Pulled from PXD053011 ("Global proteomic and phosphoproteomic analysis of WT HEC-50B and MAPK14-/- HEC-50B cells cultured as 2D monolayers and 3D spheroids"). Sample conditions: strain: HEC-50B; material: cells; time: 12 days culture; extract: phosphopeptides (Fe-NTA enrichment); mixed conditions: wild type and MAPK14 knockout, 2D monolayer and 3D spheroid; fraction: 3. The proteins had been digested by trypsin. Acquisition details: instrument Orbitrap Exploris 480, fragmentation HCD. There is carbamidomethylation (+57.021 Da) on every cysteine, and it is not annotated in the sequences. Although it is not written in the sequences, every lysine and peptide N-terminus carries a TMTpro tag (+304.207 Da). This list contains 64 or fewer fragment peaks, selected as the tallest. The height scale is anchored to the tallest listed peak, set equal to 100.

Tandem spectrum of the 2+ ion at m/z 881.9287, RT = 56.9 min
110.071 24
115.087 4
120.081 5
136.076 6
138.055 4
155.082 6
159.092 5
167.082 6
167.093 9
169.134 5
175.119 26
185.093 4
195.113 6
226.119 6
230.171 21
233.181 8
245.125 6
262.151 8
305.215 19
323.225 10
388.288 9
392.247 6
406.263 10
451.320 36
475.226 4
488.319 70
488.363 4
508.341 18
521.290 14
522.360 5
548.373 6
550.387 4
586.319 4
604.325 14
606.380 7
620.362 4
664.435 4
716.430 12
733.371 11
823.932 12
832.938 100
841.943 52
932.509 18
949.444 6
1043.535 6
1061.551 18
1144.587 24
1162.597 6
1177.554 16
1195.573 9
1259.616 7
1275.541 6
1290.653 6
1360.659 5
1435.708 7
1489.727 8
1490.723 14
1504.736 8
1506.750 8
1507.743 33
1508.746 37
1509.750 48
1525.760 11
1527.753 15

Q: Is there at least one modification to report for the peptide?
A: Reportable modification: yes; phosphorylation on T3.

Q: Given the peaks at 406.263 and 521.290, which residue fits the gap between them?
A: Subtraction gives 115.027, which matches the residue mass of aspartate (D) (115.027).

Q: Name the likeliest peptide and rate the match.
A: TDT[Phospho]ESELDLISR
ID confidence: secure

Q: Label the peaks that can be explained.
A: 832.94 = prec-H3PO4++, 488.32 = y4, 175.12 = y1, 1144.59 = y10-H3PO4, 305.22 = cleaved tag, 1061.55 = y9, 932.51 = y8, 1177.55 = b8-H3PO4, 604.33 = b3-H3PO4, 521.29 = b2, 716.43 = y6, 733.37 = b4-H3PO4, 406.26 = b1, 262.15 = y2, 1259.62 = y11-H3PO4, 245.13 = y2-NH3, 949.44 = b6-H3PO4, 1043.54 = y9-H2O, 1275.54 = b8, 1290.65 = b9-H3PO4, 586.32 = y5-NH3